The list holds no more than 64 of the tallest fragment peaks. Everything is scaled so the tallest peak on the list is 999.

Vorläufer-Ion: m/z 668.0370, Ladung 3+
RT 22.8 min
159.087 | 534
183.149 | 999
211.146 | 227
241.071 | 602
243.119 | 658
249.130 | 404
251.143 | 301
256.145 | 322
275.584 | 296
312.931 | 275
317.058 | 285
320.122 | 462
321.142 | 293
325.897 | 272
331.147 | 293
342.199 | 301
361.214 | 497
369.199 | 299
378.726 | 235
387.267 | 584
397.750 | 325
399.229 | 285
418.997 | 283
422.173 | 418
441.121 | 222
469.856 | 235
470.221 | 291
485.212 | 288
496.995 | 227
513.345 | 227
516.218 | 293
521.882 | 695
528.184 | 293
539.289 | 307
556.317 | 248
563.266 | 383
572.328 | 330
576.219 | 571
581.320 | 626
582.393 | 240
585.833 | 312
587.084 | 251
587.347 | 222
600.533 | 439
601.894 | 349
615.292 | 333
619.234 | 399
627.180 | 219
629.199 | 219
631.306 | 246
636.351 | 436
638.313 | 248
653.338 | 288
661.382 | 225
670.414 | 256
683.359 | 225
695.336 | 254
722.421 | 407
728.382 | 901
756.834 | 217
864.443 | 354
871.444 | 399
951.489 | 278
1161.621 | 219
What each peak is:
361.214 → y3
516.218 → b5
572.328 → y10-H2O 2+
581.320 → y10 2+
615.292 → b6
636.351 → y5
728.382 → b7
864.443 → y7
951.489 → y8
1161.621 → y10
Top hit: ESEGIVLIPLSEVFQVSR 0.90
PTMs: none | Calculated monoisotopic mass: 2001.0783 Da | Error: +5.4 ppm | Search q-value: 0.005 | Order not shown by the fragments: E1-I5, P9-L10, E12-V13, F14-Q15, V16-R18

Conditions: Proteins were proteolysed with trypsin. Fragmentation | CID.